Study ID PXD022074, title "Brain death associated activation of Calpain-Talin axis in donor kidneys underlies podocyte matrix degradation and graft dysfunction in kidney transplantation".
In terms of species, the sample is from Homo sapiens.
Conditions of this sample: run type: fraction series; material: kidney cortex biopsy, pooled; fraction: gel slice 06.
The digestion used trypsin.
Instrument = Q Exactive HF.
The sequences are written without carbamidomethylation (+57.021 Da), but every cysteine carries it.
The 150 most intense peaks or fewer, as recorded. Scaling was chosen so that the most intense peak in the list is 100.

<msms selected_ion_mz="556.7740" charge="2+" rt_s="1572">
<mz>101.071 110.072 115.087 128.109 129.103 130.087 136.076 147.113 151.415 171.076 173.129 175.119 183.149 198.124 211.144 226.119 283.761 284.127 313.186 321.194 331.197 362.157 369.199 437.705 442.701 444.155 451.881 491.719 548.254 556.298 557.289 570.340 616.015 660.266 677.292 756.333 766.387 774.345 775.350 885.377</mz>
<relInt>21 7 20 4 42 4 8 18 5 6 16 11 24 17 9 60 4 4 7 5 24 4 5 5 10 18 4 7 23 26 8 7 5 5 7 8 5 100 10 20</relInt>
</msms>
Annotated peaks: 147.113 y1 | 331.197 y3 | 548.254 y5 | 677.292 y6 | 774.345 y7 | 211.144 b2 | 129.103 y1-H2O | 130.087 y1-NH3 | 313.186 y3-H2O | 660.266 y6-NH3 | 756.333 y7-H2O | 885.377 y8-NH3 | 442.701 y8-H2O²⁺ | 491.719 y9-NH3²⁺ | 321.194 b3-H2O | 183.149 a2 | 198.124 internal PQ-CO | 226.119 internal PQ | 284.127 internal PEG | 444.155 internal PEGC | 101.071 immonium Q | 775.350 y7 iso1
Best candidate: LPQPEGCPSK 99%
Elemental formula: C47H77N13O16S
Calculated mass: 1111.5332 Da
Precursor error: +0.2 ppm
Bonds covered: 6 of 9
Observed mass: 1111.533 Da
Stretches of unproven order: L1-P2, G6-C7, P8-S9